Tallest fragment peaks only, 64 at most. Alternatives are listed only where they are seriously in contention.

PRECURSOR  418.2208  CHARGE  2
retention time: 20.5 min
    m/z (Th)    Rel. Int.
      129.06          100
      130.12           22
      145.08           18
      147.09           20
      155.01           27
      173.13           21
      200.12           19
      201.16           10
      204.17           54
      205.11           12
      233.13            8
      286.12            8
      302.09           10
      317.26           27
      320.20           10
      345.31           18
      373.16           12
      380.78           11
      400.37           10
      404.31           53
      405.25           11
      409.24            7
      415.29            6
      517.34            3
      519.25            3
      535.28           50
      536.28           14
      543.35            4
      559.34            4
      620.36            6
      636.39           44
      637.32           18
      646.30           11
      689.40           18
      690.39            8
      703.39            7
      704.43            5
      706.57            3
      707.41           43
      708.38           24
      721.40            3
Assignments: {"b2": 129.06, "y2": 204.17, "y4": 404.31, "y5": 535.28, "y6": 636.39, "y7": 707.41, "y3": 317.26, "y7+i": 708.38, "y1": 147.09, "b3": 200.12, "y6+i": 637.32, "b8": 689.40, "y5+i": 536.28, "y4+i": 405.25, "precursor-H2O^2": 409.24, "y5-H2O": 517.34, "b6": 519.25}
Call: GAATMSLGK
Certainty: 99%
Not ruled out: none
PTMs: none; Molecular formula: C34H62N10O12S; Monoisotopic mass: 834.4269 Da; Mass error: +0.1 ppm; Intensity explained: 66%; Bonds covered: 7 of 8; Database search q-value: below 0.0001; Source protein: Cdc42 effector protein 1 (CDC42EP1, Q00587); Species: Homo sapiens; Neutral mass: 834.427 Da; Residues whose order the peaks leave open: G1-A2

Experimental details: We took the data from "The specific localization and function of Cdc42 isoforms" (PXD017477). The sample derives from Homo sapiens. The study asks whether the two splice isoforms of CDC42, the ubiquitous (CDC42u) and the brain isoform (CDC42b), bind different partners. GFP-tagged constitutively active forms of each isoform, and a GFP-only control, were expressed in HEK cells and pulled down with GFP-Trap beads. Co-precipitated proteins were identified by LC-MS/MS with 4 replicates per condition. GFP-Trap pull-down from transfected HEK cell lysates, on-bead trypsin/LysC digestion, C18 StageTip desalting; nanoLC C18 50 cm, 100 min gradient, Orbitrap Fusion with HCD and ion-trap MS/MS; Sequest HT/Proteome Discoverer search results (.msf). Protein digestion was performed with trypsin. Spectra were recorded on Orbitrap Fusion using HCD fragmentation. Fragment masses are of low resolution, good to about 0.5 m/z.